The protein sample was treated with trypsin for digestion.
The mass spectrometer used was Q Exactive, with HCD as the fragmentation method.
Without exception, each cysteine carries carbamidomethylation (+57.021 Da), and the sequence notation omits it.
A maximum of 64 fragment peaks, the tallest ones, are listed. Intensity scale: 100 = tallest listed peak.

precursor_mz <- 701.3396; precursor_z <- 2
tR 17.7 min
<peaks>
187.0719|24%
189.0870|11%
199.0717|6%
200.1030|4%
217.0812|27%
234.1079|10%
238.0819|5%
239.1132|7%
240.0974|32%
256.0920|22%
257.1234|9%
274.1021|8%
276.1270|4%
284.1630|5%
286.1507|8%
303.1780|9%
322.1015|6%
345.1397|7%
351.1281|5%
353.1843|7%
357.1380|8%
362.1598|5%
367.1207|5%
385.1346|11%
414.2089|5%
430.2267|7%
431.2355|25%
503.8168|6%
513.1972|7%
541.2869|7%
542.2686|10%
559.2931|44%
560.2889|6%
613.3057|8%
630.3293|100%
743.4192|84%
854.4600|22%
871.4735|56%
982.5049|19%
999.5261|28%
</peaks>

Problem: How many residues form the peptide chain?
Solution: 12 amino acid residues.

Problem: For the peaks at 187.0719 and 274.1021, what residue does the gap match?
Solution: Observed 87.0302, residue mass 87.0320, matched to serine (S).

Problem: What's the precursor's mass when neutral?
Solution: 1400.665 Da, the result of (m/z minus 1.00728) times 2.

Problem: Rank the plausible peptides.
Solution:
1) GESEQQLAQQQR [99%]

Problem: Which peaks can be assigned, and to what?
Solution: 187.0719 [b2] | 189.0870 [int ES-CO] | 199.0717 [int ES-H2O] | 200.1030 [int AQ] | 217.0812 [int ES] | 256.0920 [b3-H2O] | 257.1234 [int QQ] | 274.1021 [b3] | 286.1507 [y2-NH3] | 303.1780 [y2] | 345.1397 [int SEQ] | 385.1346 [b4-H2O] | 414.2089 [y3-NH3] | 431.2355 [y3] | 513.1972 [b5-H2O] | 541.2869 [y4-H2O] | 542.2686 [y4-NH3] | 559.2931 [y4] | 613.3057 [y5-NH3] | 630.3293 [y5] | 743.4192 [y6] | 854.4600 [y7-NH3] | 871.4735 [y7] | 982.5049 [y8-NH3] | 999.5261 [y8]

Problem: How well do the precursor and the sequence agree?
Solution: Calculation gives m/z 701.3395, hence an error of +0.2 ppm.

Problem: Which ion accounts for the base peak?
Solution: It is y5 at m/z 630.3293: the last 5 residues (AQQQR), charge 1+.